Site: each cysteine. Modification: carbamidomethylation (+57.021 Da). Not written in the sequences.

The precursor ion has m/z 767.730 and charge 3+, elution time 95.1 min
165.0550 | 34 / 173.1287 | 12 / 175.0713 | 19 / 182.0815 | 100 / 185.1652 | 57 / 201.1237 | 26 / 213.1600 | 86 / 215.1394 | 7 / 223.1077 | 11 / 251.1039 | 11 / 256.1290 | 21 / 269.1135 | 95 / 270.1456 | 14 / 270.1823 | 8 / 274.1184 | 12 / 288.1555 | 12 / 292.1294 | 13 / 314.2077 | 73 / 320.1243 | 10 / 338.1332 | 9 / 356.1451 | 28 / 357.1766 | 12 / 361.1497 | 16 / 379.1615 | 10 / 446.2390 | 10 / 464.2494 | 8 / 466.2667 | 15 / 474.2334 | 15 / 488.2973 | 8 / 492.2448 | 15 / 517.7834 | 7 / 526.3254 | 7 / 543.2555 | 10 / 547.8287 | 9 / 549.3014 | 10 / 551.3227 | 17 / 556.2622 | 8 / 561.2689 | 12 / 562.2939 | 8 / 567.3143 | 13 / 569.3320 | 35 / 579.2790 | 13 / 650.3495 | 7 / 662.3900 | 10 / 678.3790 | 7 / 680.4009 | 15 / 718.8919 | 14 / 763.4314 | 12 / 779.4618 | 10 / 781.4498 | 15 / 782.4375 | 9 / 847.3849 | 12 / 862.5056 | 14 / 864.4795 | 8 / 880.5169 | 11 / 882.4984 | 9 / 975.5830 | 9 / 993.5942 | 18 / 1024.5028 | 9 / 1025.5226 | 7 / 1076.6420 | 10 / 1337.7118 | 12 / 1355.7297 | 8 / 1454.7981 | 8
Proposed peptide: LVTPTPGLTLTCTVSGFSLSSY
Confidence: fairly high
Mods: only the fixed ones
Monoisotopic mass: 2300.1610 Da
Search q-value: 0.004
Residues whose order the peaks leave open: L1-V2, P4-L8, T11-T13, S15-F17, S18-L19
Assignments:
165.0550 | 34 unknown / 173.1287 | 12 int. VT-CO / 175.0713 | 19 int. SS / 182.0815 | 100 y1 / 185.1652 | 57 a2 / 201.1237 | 26 int. VT / 213.1600 | 86 b2 / 215.1394 | 7 int. LT / 223.1077 | 11 unknown / 251.1039 | 11 y2-H2O / 256.1290 | 21 int. TPG / 269.1135 | 95 y2 / 270.1456 | 14 int. TVS-H2O / 270.1823 | 8 unknown / 274.1184 | 12 int. SGF-H2O / 288.1555 | 12 int. TVS / 292.1294 | 13 int. SGF / 314.2077 | 73 b3 / 320.1243 | 10 unknown / 338.1332 | 9 y3-H2O / 356.1451 | 28 y3 / 357.1766 | 12 unknown / 361.1497 | 16 unknown / 379.1615 | 10 int. SGFS / 446.2390 | 10 unknown / 464.2494 | 8 unknown / 466.2667 | 15 int. PTPGL / 474.2334 | 15 unknown / 488.2973 | 8 unknown / 492.2448 | 15 unknown / 517.7834 | 7 unknown / 526.3254 | 7 unknown / 543.2555 | 10 unknown / 547.8287 | 9 unknown / 549.3014 | 10 unknown / 551.3227 | 17 unknown / 556.2622 | 8 y5 / 561.2689 | 12 unknown / 562.2939 | 8 unknown / 567.3143 | 13 int. PTPGLT / 569.3320 | 35 unknown / 579.2790 | 13 unknown / 650.3495 | 7 unknown / 662.3900 | 10 unknown / 678.3790 | 7 unknown / 680.4009 | 15 unknown / 718.8919 | 14 unknown / 763.4314 | 12 unknown / 779.4618 | 10 b8 / 781.4498 | 15 unknown / 782.4375 | 9 unknown / 847.3849 | 12 y8 / 862.5056 | 14 b9-H2O / 864.4795 | 8 unknown / 880.5169 | 11 b9 / 882.4984 | 9 unknown / 975.5830 | 9 b10-H2O / 993.5942 | 18 b10 / 1024.5028 | 9 unknown / 1025.5226 | 7 unknown / 1076.6420 | 10 b11-H2O / 1337.7118 | 12 b13-H2O / 1355.7297 | 8 b13 / 1454.7981 | 8 b14

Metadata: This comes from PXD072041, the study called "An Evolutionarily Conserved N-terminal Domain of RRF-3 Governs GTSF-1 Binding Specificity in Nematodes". Species listed for the study: Caenorhabditis briggsae and Pristionchus pacificus. Sample details: material: whole animals (gravid adults); genotype: wild type; treatment: IgG control (rabbit IgG); time: adult; extract: immunoprecipitation. Protein digestion was performed with trypsin. Acquisition details: instrument Q Exactive Plus, fragmentation HCD.